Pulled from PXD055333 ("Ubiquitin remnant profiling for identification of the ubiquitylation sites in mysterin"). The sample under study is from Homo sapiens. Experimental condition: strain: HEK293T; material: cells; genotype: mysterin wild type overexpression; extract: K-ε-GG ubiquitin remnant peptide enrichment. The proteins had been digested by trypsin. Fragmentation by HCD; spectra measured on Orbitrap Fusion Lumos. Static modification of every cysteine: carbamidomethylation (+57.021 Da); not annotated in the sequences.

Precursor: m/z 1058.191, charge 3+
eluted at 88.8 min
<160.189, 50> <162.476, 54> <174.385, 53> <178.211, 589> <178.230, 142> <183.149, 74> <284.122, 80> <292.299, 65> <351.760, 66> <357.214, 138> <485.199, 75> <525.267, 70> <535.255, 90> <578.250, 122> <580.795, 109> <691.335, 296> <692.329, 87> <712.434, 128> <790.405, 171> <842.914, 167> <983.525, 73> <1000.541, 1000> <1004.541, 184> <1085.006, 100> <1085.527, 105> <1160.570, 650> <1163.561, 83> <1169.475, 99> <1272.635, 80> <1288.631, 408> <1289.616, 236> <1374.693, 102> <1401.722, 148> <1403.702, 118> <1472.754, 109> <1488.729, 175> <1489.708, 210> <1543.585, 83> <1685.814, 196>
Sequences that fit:
  GSIVLK[GG]YEPDSANPDALQCPIVLCGWR | 99%
Modified residues: a diglycine remnant of ubiquitin on K6; Elemental formula: C139H218N38O43S2; Theoretical neutral mass: 3171.5481 Da; Share of listed intensity explained: 65%; Bonds covered: 13 of 26; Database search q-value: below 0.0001; From protein: RNA cytosine C(5)-methyltransferase NSUN2 (NSUN2, Q08J23); Residues: 655-681; Organism: Homo sapiens; Measured neutral mass: 3171.551 Da
Explained peaks:
  284.122 int PDA
  357.214 b4+
  485.199 int PDSAN
  525.267 int PDALQ
  535.255 int K[GG]YE
  578.250 y4+
  580.795 y9++
  691.335 y5+
  712.434 b6+
  790.405 y6+
  842.914 y14++
  983.525 y8-NH3+
  1000.541 y8+
  1004.541 b8+
  1085.006 y19++
  1160.570 y9+
  1288.631 y10+
  1374.693 b12+
  1401.722 y11+
  1472.754 y12+
  1488.729 b13+